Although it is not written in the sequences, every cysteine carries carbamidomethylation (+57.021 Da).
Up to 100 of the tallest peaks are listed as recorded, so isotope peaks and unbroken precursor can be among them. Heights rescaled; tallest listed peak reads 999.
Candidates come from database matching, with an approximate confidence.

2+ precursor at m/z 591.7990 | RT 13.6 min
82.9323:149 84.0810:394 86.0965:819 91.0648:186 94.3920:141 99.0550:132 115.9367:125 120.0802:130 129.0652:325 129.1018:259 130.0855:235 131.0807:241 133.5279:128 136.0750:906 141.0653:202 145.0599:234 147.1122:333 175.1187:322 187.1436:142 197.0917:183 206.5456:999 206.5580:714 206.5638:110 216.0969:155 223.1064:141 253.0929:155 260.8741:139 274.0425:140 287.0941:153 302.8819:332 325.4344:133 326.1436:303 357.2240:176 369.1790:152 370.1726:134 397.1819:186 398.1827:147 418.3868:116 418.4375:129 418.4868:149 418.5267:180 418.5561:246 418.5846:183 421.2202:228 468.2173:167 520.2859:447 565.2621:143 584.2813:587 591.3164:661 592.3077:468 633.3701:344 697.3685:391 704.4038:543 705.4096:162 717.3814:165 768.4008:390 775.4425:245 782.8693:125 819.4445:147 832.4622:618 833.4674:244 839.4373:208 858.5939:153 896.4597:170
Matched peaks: 175.1187 [y1 +R] | 421.2202 [y3 +VM(+15.99)] | 584.2813 [y4 +Y] | 697.3685 [y5 +L] | 768.4008 [y6 +A] | 839.4373 [y7 +A] | 896.4597 [y8 +G] | 129.0652 [b2 +AG] | 357.2240 [y3-CH4SO] | 520.2859 [y4-CH4SO] | 633.3701 [y5-CH4SO] | 704.4038 [y6-CH4SO] | 775.4425 [y7-CH4SO] | 832.4622 [y8-CH4SO] | 326.1436 [b5-H2O] | 397.1819 [b6-H2O] | 468.2173 [b7-H2O] | 216.0969 [int GGT] | 86.0965 [imm. L/I] | 136.0750 [imm. Y] | 705.4096 [y6-CH4SO 13C] | 833.4674 [y8-CH4SO 13C]
What it could be:
#1 AGGTGAALYVM(+15.99)R | near certain
Mods: oxidation on M11
Molecular formula: C50H83N15O16S
Calculated mass: 1181.5863 Da
Error: -2.4 ppm
Explained intensity: 45%
Bond coverage: 8 of 11
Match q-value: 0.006
From protein: Cytochrome c oxidase subunit NDUFA4 (Ndufa4, Q62425)
Location: 24-35
Measured neutral mass: 1181.583 Da

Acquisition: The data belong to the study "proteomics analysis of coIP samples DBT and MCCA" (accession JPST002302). The sample material stems from Mus musculus. Conditions of this sample: genotype: wild type; treatment: anti-DBT antibody pull-down. The peptides come from proteins digested with trypsin. The measurements used Q Exactive as the mass spectrometer and HCD for fragmentation.